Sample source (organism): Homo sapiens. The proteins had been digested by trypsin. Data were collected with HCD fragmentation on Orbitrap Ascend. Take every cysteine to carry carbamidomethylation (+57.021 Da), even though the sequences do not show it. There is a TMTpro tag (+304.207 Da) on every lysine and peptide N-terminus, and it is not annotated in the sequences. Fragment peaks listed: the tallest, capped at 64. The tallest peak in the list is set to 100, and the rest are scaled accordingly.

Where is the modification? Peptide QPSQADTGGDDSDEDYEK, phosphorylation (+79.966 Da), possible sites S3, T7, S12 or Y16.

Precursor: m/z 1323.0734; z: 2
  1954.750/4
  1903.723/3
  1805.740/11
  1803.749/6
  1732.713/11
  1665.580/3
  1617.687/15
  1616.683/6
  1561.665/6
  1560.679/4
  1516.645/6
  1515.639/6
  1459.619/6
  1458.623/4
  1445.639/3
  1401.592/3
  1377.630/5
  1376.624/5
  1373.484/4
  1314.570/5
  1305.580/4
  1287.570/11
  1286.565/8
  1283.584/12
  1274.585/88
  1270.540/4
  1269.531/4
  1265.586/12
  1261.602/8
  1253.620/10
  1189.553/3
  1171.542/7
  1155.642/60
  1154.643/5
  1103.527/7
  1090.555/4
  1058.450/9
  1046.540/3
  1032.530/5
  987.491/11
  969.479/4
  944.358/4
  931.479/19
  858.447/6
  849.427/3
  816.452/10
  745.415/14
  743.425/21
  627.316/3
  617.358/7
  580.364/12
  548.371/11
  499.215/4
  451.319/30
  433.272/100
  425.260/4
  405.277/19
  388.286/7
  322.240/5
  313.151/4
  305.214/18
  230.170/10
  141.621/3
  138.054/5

The site turns out to be S12: QPSQADTGGDDS[Phospho]DEDYEK. Supporting ion data: y3 at 743.425, y4 at 858.447 and y5 at 987.491. Fit: S12, not Y16. The ion evidence from b7 at 1032.530, b10 at 1261.602 and b11 at 1376.624 matches a modified S12 and not a modification on T7. Putting the modification on S12 matches b4 at 745.415, b5 at 816.452 and b6 at 931.479; putting it on S3 does not.

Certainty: very strong
Explained peaks: 451.319 [y1], 580.364 [y2], 743.425 [y3], 858.447 [y4], 987.491 [y5], 1269.531 [y7], 433.272 [b1], 617.358 [b3], 745.415 [b4], 816.452 [b5], 931.479 [b6], 1032.530 [b7], 1261.602 [b10], 1376.624 [b11], 969.479 [y5-H2O], 1171.542 [y7-H3PO4], 1286.565 [y8-H3PO4], 1401.592 [y9-H3PO4], 1458.623 [y10-H3PO4], 1515.639 [y11-H3PO4], 1616.683 [y12-H3PO4], 1445.639 [b12-H3PO4], 1560.679 [b13-H3PO4], 405.277 [a1], 1314.570 [precursor-NH3(2+)], 313.151 [PSQ internal], 499.215 [PSQAD internal], 305.214 [tag ion], 1270.540 [y7+i], 1287.570 [y8-H3PO4+i], 1377.630 [b11+i], 1459.619 [y10-H3PO4+i], 1516.645 [y11-H3PO4+i]